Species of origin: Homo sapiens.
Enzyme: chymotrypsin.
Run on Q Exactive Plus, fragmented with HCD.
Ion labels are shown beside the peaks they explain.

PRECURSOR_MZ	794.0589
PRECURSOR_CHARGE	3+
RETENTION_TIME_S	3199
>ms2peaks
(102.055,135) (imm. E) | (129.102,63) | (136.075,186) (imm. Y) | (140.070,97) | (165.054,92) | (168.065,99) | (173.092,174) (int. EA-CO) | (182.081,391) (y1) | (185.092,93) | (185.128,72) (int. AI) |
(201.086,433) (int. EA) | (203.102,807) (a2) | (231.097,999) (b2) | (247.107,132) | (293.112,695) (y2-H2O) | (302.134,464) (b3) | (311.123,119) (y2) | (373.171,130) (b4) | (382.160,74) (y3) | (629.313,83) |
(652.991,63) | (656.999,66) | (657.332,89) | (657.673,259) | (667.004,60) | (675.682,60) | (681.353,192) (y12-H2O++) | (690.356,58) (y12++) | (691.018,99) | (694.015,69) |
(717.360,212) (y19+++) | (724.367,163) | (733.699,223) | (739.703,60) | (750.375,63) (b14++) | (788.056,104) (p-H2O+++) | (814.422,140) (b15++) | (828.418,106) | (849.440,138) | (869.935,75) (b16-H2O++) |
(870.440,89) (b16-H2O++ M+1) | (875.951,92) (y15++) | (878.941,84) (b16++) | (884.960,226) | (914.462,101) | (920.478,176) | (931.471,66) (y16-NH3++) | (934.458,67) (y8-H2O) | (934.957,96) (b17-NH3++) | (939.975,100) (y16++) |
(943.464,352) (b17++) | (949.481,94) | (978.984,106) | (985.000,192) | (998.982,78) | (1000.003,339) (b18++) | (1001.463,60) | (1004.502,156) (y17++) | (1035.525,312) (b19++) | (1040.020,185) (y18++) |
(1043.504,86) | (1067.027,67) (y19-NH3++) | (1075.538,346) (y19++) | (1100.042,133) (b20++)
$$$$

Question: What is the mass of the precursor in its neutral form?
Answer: 2379.155 Da [(m/z − 1.00728) × 3].

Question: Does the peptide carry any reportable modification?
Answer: Negative.

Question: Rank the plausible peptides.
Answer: TEAAEQNKEAIRSAKEEIAEY 99%